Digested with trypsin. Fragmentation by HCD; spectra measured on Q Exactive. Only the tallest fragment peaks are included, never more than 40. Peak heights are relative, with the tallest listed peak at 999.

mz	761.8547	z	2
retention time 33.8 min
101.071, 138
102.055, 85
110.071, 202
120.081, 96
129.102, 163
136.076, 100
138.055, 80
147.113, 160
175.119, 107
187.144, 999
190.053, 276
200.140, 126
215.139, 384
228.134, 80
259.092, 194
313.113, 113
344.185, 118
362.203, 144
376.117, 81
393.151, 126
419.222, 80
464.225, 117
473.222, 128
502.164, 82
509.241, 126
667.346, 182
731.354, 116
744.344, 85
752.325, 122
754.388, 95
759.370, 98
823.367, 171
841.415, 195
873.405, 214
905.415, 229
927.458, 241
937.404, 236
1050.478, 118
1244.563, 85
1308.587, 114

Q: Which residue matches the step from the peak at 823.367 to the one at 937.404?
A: Spacing 114.037 -> asparagine (N), residue mass 114.043.

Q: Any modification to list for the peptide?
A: Yes. Mods: oxidation on M10.

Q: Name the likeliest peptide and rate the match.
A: {"TIEELNANEM[Oxidation]GSAK": 0.99}

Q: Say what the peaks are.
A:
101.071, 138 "unknown"
102.055, 85 "imm(E)"
110.071, 202 "unknown"
120.081, 96 "unknown"
129.102, 163 "y1-H2O"
136.076, 100 "unknown"
138.055, 80 "unknown"
147.113, 160 "y1"
175.119, 107 "unknown"
187.144, 999 "a2"
190.053, 276 "unknown"
200.140, 126 "y2-H2O"
215.139, 384 "b2"
228.134, 80 "LN internal"
259.092, 194 "EE internal"
313.113, 113 "unknown"
344.185, 118 "b3"
362.203, 144 "y4"
376.117, 81 "unknown"
393.151, 126 "unknown"
419.222, 80 "unknown"
464.225, 117 "unknown"
473.222, 128 "b4"
502.164, 82 "unknown"
509.241, 126 "y5"
667.346, 182 "unknown"
731.354, 116 "unknown"
744.344, 85 "unknown"
752.325, 122 "y7"
754.388, 95 "unknown"
759.370, 98 "unknown"
823.367, 171 "y8"
841.415, 195 "unknown"
873.405, 214 "y9-CH4SO"
905.415, 229 "unknown"
927.458, 241 "unknown"
937.404, 236 "y9"
1050.478, 118 "y10"
1244.563, 85 "unknown"
1308.587, 114 "y12"

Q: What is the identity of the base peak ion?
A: It is a2 at m/z 187.144: the first 2 residues (TI), charge 1+, minus CO.

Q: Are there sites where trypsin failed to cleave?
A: No missed sites.

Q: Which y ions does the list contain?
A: y1, y4, y5, y7, y8, y9, y10 and y12.

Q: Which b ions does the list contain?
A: b2, b3 and b4.